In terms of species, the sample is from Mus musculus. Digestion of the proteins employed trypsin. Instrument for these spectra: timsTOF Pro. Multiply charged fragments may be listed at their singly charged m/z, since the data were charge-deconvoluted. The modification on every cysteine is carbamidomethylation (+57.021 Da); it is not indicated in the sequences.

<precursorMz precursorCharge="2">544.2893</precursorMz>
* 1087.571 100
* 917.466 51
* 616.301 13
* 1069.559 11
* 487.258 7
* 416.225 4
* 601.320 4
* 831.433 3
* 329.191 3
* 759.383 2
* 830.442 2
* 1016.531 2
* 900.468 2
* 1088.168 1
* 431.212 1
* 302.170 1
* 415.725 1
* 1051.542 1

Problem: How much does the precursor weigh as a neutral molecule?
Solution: The value is 1086.564 Da, the product of (m/z − 1.00728) and 2.

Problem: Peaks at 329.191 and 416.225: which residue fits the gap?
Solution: It works out to 87.034, which fits serine (S) (residue mass 87.032).

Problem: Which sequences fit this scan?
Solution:
1. AVSK(hib)EASGPR - 90%

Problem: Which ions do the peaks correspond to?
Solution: y3 (329.191) | y4 (416.225) | y5 (487.258) | y6 (616.301) | y7 (830.442) | y7++ (415.725) | y8 (917.466) | y9 (1016.531) | b5 (601.320) | b7 (759.383) | precursor (1087.571) | int(SK(hib)) (302.170) | int(SK(hib)E) (431.212)

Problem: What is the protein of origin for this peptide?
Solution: Probable cysteine--tRNA ligase, mitochondrial (Cars2, Q8BYM8), residues 421 to 430.

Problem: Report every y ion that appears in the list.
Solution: y3, y4, y5, y6, y7, y8 and y9.

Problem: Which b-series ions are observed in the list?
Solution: b5 and b7.